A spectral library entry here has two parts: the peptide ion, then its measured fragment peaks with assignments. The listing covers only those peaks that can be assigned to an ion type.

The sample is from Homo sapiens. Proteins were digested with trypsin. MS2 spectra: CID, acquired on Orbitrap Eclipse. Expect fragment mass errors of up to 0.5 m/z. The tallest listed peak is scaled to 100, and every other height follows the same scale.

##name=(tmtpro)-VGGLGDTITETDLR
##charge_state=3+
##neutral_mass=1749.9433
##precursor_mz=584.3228
500.35   100.0 <b8-H2O++ or b3-H2O>
734.34   89.6 <y6>
509.40   81.7 <b8++>
452.78   50.0 <b7++>
559.97   42.8 <b9++>
633.45   32.5 <y5>
615.41   29.3 <y5-H2O or b10-H2O++>
518.51   25.5 <b3>
674.75   23.4 <y13++ or b11++>
735.39   20.7 <y6 13C>
723.56   17.8 <b12-H2O++>
486.37   16.6 <y4-H2O>
504.27   15.1 <y4>
716.32   12.9 <y6-H2O>
788.96   11.4 <b13++>
732.50   10.9 <b12++>
904.52   10.7 <b7>
847.40   10.6 <y7>
288.18   10.3 <y2>
403.27   10.0 <y3>
Probability correct: 99%